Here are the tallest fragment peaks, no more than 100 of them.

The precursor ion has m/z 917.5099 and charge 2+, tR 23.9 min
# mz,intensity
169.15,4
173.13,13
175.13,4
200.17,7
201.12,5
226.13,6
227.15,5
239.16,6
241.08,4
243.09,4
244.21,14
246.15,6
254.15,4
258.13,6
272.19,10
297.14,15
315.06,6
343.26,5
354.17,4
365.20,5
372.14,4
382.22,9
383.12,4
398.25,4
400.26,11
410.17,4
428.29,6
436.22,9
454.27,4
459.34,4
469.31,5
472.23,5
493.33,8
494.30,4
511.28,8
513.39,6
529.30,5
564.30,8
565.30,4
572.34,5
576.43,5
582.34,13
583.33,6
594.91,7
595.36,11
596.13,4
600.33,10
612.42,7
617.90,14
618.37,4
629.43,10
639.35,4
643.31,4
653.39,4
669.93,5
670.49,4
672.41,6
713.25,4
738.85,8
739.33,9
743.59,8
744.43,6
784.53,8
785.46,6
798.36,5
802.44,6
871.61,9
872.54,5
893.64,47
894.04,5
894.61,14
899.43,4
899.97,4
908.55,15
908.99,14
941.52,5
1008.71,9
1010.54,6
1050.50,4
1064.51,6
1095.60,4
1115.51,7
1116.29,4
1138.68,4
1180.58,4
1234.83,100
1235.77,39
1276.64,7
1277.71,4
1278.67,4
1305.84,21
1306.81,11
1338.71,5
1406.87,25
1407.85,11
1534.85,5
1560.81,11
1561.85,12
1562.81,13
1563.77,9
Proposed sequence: EQGLTAPEDPAIVIKPR [99%]
Elemental formula: C81H136N22O26 | Calculated monoisotopic mass: 1832.9996 Da | Error: +3.1 ppm | Explained intensity: 52% | Protein match: 5-carboxymethyl-2-hydroxymuconate Delta-isomerase (Nmar_0310, A9A422) | Protein's organism: Nitrosopumilus maritimus | Precursor neutral mass: 1833.005 Da | Stretches of unproven order: E1-Q2, G3-L4, P7-E8, P10-I12
Identified fragments:
175.13  y1
241.08  b2-NH3
254.15  y2-H2O
258.13  b2
272.19  y2
297.14  b3-H2O
382.22  y3-H2O
400.26  y3
410.17  b4-H2O
428.29  b4
511.28  b5-H2O
513.39  y4
529.30  b5
572.34  a6
582.34  b6-H2O
595.36  y5-NH3
600.33  b6
612.42  y5
617.90  y11^2
653.39  y12^2
893.64  y8
908.55  parent-H2O^2
941.52  b9
1008.71  y9
1010.54  a10
1234.83  y11
1235.77  y11+i
1305.84  y12
1306.81  y12+i
1406.87  y13
1407.85  y13+i
1534.85  a15

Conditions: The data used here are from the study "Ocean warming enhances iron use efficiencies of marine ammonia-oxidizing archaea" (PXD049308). Sampled organism(s): Nitrosopumilus maritimus SCM1. Recorded for this sample: strain: SCM1; material: whole cells; medium: trace metal clean medium with 1 mM ammonia. Protein cleavage by trypsin. The mass spectrometer used for acquisition was Orbitrap Fusion. Low-resolution MS/MS; allow 0.5 m/z on fragment masses.